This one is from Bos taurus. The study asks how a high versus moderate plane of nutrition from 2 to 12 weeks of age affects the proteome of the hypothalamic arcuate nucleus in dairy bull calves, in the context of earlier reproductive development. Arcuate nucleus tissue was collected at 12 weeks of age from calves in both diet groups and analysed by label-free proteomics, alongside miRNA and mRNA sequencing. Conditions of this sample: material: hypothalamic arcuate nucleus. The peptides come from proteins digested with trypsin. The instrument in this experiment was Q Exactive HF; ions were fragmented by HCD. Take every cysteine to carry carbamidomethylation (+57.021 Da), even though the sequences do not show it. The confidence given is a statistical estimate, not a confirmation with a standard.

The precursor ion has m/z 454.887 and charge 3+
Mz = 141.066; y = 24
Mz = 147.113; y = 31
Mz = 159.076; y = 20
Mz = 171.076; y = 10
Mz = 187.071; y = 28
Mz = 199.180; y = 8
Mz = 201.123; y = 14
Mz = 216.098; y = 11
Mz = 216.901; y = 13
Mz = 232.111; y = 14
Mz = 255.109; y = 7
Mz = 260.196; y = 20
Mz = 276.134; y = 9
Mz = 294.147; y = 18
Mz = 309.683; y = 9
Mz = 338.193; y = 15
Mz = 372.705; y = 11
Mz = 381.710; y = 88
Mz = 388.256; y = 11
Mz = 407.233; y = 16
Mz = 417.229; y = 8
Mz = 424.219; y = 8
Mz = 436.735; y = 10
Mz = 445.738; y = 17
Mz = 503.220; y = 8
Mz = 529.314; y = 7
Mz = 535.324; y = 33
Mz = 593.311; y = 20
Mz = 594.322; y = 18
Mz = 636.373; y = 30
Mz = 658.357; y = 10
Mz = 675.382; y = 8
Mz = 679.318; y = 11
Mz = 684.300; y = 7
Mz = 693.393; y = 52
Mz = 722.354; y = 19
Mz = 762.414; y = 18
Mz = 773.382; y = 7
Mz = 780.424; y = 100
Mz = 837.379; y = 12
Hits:
1) SQWNNDNPLFK - 90%
Modifications: none
Chemical formula: C61H87N17O19
Matched intensity: 8%
Cleavages seen: 4 of 10
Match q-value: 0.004
Protein match: Integrin beta-2 (ITGB2, P32592)
Residues: 745-755
Observed mass: 1361.639 Da
Marked peaks:
Mz = 141.066; y = 24; ion = ?
Mz = 147.113; y = 31; ion = y1
Mz = 159.076; y = 20; ion = ?
Mz = 171.076; y = 10; ion = ?
Mz = 187.071; y = 28; ion = ?
Mz = 199.180; y = 8; ion = ?
Mz = 201.123; y = 14; ion = ?
Mz = 216.098; y = 11; ion = b2
Mz = 216.901; y = 13; ion = ?
Mz = 232.111; y = 14; ion = ?
Mz = 255.109; y = 7; ion = ?
Mz = 260.196; y = 20; ion = ?
Mz = 276.134; y = 9; ion = ?
Mz = 294.147; y = 18; ion = ?
Mz = 309.683; y = 9; ion = y5²⁺
Mz = 338.193; y = 15; ion = ?
Mz = 372.705; y = 11; ion = ?
Mz = 381.710; y = 88; ion = ?
Mz = 388.256; y = 11; ion = ?
Mz = 407.233; y = 16; ion = ?
Mz = 417.229; y = 8; ion = ?
Mz = 424.219; y = 8; ion = y7²⁺
Mz = 436.735; y = 10; ion = ?
Mz = 445.738; y = 17; ion = ?
Mz = 503.220; y = 8; ion = ?
Mz = 529.314; y = 7; ion = ?
Mz = 535.324; y = 33; ion = ?
Mz = 593.311; y = 20; ion = ?
Mz = 594.322; y = 18; ion = ?
Mz = 636.373; y = 30; ion = ?
Mz = 658.357; y = 10; ion = ?
Mz = 675.382; y = 8; ion = ?
Mz = 679.318; y = 11; ion = ?
Mz = 684.300; y = 7; ion = ?
Mz = 693.393; y = 52; ion = ?
Mz = 722.354; y = 19; ion = ?
Mz = 762.414; y = 18; ion = ?
Mz = 773.382; y = 7; ion = ?
Mz = 780.424; y = 100; ion = ?
Mz = 837.379; y = 12; ion = ?
Apparently also in the isolation window: ADEWLM(+15.99)K/2 at m/z 454.71, with b2 187.071 | y2 294.147 | y3 407.233 | y4 593.311 | y5 722.354 | y6 837.379